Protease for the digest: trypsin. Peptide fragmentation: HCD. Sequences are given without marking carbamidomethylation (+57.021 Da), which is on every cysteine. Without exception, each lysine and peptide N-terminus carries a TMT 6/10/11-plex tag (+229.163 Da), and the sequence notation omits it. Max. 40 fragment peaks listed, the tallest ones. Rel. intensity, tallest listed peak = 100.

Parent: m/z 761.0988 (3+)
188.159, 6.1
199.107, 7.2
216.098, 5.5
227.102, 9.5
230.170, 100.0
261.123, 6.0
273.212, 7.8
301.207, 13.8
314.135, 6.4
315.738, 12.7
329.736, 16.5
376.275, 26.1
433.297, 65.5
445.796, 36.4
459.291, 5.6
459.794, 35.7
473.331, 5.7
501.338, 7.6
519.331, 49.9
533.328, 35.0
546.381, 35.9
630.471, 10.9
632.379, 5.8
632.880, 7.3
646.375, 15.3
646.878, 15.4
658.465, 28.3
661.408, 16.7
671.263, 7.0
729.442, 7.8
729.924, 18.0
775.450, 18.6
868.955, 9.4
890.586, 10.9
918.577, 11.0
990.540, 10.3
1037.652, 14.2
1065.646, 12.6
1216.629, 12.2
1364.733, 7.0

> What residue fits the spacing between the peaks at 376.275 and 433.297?
The step is 57.022; glycine (G) has residue mass 57.021 and matches it.

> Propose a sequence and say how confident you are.
AKPYFPESQNDIGK
Confidence: near certain
Other candidates: none close

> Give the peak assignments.
intact tag at 230.170 | y2+ at 433.297 | y3+ at 546.381 | b4++ at 459.794 | b5++ at 533.328 | b2+ at 658.465 | y1+ at 376.275 | y5+ at 775.450 | y4+ at 661.408 | b2++ at 329.736 | b7++ M+1 at 646.878 | b7++ at 646.375 | a5+ at 1037.652 | b1+ at 301.207 | b5+ at 1065.646 | y9+ at 1216.629 | b4+ at 918.577 | a2+ at 630.471 | a4+ at 890.586 | y7+ at 990.540 | PE internal at 227.102 | a1+ at 273.212 | PE-CO internal at 199.107 | PESQND internal at 671.263 | PES internal at 314.135 | PY internal at 261.123 | SQ internal at 216.098

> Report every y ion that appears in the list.
y1, y2, y3, y4, y5, y7 and y9.

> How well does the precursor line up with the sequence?
m/z calculated: 761.0980. Resulting error: +1.0 ppm.